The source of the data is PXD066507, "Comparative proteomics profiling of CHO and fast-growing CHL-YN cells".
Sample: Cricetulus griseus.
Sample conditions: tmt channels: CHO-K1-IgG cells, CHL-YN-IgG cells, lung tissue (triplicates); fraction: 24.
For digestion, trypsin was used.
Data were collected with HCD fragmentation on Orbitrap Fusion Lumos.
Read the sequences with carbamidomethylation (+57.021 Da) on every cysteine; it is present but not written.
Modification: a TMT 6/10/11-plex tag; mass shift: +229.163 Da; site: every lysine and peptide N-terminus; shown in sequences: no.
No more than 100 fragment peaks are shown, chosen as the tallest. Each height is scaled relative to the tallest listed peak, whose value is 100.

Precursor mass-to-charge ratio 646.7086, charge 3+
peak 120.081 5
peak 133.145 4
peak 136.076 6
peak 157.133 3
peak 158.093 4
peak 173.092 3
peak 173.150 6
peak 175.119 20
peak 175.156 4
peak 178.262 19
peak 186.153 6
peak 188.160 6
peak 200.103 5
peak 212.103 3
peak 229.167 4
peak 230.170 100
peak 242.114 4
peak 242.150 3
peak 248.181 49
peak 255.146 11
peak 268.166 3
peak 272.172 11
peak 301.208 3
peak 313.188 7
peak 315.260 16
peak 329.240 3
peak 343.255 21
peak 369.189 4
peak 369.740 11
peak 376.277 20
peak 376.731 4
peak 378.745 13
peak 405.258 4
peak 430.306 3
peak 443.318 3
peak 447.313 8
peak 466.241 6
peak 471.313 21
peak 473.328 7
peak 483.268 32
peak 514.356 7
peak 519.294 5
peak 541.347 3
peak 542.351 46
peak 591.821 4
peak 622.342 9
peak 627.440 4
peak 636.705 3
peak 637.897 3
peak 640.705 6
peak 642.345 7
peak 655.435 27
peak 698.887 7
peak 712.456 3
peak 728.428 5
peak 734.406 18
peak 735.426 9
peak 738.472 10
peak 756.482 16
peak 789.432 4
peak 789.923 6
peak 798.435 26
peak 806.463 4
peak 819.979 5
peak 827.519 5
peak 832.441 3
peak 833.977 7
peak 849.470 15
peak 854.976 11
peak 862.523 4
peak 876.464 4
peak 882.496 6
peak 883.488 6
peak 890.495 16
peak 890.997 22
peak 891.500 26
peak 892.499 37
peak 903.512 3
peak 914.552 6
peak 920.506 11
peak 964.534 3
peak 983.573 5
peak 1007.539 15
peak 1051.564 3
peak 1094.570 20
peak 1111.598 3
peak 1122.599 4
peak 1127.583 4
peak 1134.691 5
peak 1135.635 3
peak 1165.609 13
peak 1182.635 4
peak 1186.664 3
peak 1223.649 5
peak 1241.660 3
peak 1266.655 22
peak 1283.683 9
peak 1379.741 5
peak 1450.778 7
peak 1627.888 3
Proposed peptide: LQAITASSANLRPNPR 99%
Modified residues: only the fixed ones; Theoretical neutral mass: 1937.1009 Da; Intensity explained: 62%; Bond coverage: 11 of 15; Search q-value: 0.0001; Stretches of unproven order: S8-N10, L11-R12, P13-N14
Marked peaks:
175.119 → y1
272.172 → y2
483.268 → y4
376.731 → y6^2+
1111.598 → y10
1182.635 → y11
591.821 → y11^2+
1283.683 → y12
642.345 → y12^2+
698.887 → y13^2+
734.406 → y14^2+
798.435 → y15^2+
343.255 → b1
471.313 → b2
542.351 → b3
655.435 → b4
756.482 → b5
827.519 → b6
914.552 → b7
1186.664 → b10
728.428 → b12^2+
833.977 → b14^2+
882.496 → b15^2+
158.093 → y1-NH3
255.146 → y2-NH3
369.189 → y3-NH3
466.241 → y4-NH3
622.342 → y5-NH3
735.426 → y6-NH3
849.470 → y7-NH3
920.506 → y8-NH3
1007.539 → y9-NH3
1094.570 → y10-NH3
1165.609 → y11-NH3
1266.655 → y12-NH3
1379.741 → y13-NH3
1450.778 → y14-NH3
789.432 → y15-H2O^2+
789.923 → y15-NH3^2+
738.472 → b5-H2O
983.573 → b8-H2O
315.260 → a1
443.318 → a2
514.356 → a3
627.440 → a4
640.705 → precursor-H2O^3+
173.092 → internal-TA
200.103 → internal-QA
212.103 → internal-PN
313.188 → internal-QAI
230.170 → whole tag